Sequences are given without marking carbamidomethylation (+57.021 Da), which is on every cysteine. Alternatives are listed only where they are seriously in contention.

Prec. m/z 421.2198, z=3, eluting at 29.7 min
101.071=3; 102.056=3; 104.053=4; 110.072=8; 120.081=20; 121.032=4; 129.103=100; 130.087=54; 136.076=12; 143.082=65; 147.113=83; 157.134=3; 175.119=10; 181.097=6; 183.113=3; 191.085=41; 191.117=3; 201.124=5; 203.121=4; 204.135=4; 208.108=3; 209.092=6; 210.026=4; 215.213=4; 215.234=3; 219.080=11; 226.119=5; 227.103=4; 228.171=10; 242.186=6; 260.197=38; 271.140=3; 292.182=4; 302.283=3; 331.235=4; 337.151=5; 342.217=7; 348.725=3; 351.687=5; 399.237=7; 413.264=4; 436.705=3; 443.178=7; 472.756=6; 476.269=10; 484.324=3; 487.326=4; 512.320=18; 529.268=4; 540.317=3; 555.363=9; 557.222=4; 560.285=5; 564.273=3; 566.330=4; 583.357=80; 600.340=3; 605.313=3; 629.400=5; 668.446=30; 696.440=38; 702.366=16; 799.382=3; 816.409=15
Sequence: SMVKNPETN[Deamidated]LK
Confidence: 0.99
PTMs: deamidation on N9 | Chemical formula: C53H92N14O19S | Monoisotopic mass: 1260.6384 Da | Intensity explained: 48% | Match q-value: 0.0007 | Source protein: Glyceraldehyde-3-phosphate dehydrogenase (GAP, D7FSU9) | Location: 63-73 | Order taken from the database: S1-M2, T8-N9
Fragment matches: imm(E) = 102.056, imm(M) = 104.053, y1-18 = 129.103, y1-17 = 130.087, y1 = 147.113, a2 = 191.085, b2 = 219.080, y2-18 = 242.186, y2 = 260.197, y6^2 = 351.687, int. PETN[Deamidated] = 443.178, y8^2 = 472.756, y4 = 476.269, b5 = 560.285, y5 = 605.313, y6 = 702.366, y7-17 = 799.382, y7 = 816.409

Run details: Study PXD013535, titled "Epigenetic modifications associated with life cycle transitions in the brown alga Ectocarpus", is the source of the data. Derived from Ectocarpus siliculosus. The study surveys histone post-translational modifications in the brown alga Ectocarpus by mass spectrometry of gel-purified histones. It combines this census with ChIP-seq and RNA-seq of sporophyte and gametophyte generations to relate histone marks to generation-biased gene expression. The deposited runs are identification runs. Sample conditions: strain: Ec32; material: histones from isolated nuclei; extract: acid-extracted histones, SDS-PAGE gel band, protease digest. Digestion of the proteins employed trypsin. The peptide ions were fragmented by HCD; the mass spectrometer was Q Exactive HF-X.